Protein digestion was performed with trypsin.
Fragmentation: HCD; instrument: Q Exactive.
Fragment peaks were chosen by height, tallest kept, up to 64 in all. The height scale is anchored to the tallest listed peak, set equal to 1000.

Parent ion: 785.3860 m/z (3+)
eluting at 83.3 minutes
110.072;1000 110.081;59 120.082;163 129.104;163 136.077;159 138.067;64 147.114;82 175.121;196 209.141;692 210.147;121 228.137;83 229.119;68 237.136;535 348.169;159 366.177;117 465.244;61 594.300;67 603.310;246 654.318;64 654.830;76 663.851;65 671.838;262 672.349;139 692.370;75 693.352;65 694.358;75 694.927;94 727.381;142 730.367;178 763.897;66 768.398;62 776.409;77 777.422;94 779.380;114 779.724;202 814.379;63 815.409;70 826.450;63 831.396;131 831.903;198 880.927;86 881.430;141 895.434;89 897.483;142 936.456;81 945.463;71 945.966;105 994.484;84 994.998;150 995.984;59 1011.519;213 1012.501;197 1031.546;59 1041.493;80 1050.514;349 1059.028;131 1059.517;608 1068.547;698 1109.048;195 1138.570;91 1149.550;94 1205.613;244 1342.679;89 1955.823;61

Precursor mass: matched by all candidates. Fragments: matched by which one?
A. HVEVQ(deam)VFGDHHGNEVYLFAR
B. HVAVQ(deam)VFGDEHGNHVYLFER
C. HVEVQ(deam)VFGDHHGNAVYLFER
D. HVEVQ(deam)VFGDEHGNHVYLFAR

Selected: C, HVEVQ(deam)VFGDHHGNAVYLFER. How many b and y ions does each candidate match? 19 for A, 7 for B, 22 for C and 13 for D.

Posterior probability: 0.98
Peak assignments: 110.07 = imm H, 1068.55 = y9+, 209.14 = a2+, 1059.52 = y18++, 237.14 = b2+, 1050.51 = y18-H2O++, 671.84 = y11++, 603.31 = y10++, 1205.61 = y10+, 1011.52 = y8+, 831.90 = y14++ isotope, 175.12 = y1+, 1109.05 = y19++, 120.08 = imm F, 348.17 = b3-H2O+, 136.08 = imm Y, 995.00 = y17++, 727.38 = y5+, 897.48 = y7+, 881.43 = y15++ isotope, 831.40 = y14++, 210.15 = a2+ isotope, 366.18 = b3+, 779.38 = precursor-H2O+++, 945.97 = y16++ isotope, 1149.55 = b10+, 1342.68 = y11+, 880.93 = y15++, 994.48 = y8-NH3+, 936.46 = y16-H2O++, 945.46 = y16++, 229.12 = internal VE, 594.30 = y10-H2O++, 693.35 = b6+, 826.45 = y6+, 814.38 = b15++, 465.24 = b4+